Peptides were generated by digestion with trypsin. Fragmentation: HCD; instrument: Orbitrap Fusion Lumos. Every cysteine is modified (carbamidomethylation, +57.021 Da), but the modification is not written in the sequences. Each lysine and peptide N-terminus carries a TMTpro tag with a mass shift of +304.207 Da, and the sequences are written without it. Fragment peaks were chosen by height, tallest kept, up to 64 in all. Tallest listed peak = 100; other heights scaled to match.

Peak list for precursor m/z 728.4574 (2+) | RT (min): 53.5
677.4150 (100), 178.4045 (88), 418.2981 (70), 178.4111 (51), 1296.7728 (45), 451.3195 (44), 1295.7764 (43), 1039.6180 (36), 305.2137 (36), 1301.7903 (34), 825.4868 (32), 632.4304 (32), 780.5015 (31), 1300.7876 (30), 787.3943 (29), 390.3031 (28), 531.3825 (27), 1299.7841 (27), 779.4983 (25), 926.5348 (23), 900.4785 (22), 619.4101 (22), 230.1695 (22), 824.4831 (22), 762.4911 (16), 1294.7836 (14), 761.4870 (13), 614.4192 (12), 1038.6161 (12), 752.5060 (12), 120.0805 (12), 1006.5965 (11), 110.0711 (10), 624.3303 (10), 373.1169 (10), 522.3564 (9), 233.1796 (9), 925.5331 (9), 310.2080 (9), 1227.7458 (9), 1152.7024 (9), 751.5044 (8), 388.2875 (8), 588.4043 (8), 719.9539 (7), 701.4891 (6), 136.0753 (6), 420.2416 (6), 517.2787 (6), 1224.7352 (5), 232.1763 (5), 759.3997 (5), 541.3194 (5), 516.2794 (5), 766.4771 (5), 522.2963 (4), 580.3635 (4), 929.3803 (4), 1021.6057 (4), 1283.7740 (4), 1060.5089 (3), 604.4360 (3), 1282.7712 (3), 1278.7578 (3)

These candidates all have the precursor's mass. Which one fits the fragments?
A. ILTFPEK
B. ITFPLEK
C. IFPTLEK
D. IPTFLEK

Best fit: A
Matches among the b and y ions: 10 for A, 4 for B, 4 for C and 4 for D.

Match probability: 0.99
Fragment ions: 451.3195 y1+, 580.3635 y2+, 677.4150 y3+, 824.4831 y4+, 925.5331 y5+, 1038.6161 y6+, 418.2981 b1+, 531.3825 b2+, 632.4304 b3+, 779.4983 b4+, 614.4192 b3-H2O+, 761.4870 b4-H2O+, 390.3031 a1+, 604.4360 a3+, 751.5044 a4+, 120.0805 imm(F), 305.2137 tag ion